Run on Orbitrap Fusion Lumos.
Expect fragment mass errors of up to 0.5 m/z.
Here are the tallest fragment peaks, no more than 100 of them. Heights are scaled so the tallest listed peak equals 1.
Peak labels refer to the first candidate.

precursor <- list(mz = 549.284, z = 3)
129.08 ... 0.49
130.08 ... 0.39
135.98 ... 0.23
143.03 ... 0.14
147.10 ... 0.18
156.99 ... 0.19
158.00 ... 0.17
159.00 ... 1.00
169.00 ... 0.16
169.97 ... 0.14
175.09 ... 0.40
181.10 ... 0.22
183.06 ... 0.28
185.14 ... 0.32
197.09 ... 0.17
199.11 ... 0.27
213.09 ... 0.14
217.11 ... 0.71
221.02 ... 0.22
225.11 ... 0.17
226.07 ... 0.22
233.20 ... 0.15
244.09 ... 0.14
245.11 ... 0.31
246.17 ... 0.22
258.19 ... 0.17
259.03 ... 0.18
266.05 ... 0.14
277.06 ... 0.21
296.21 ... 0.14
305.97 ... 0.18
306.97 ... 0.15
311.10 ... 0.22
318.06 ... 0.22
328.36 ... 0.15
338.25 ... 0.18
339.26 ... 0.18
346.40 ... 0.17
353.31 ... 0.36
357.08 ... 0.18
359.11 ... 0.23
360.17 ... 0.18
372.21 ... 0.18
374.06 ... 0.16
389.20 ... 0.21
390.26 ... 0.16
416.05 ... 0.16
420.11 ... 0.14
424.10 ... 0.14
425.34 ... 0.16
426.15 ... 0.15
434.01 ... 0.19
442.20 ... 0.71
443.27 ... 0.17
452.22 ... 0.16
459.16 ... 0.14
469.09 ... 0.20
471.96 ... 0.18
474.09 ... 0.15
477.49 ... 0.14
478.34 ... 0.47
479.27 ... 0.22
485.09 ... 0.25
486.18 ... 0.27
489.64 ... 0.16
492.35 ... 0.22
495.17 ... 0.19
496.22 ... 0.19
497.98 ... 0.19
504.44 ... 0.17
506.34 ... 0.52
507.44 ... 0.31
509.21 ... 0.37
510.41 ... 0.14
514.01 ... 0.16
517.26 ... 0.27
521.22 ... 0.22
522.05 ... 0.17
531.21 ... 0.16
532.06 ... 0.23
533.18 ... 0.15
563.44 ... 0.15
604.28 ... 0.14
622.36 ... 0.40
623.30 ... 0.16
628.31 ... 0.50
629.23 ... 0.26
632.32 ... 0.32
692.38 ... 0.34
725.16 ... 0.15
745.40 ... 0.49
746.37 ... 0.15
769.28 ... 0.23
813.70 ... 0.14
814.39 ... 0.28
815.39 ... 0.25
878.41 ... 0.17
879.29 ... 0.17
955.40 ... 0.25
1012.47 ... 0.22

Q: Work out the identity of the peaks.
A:
  129.08 y1-H2O
  147.10 y1
  217.11 a2
  245.11 b2
  374.06 b3
  389.20 y3
  442.20 b8-H2O++
  478.34 y8++
  517.26 y4
  521.22 b4
  563.44 y10++
  632.32 y5
  745.40 y6
  746.37 y6 M+1
  955.40 y8
  1012.47 y9

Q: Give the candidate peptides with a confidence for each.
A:
1) DEEM[Oxidation]IGPILDKLEK | 0.99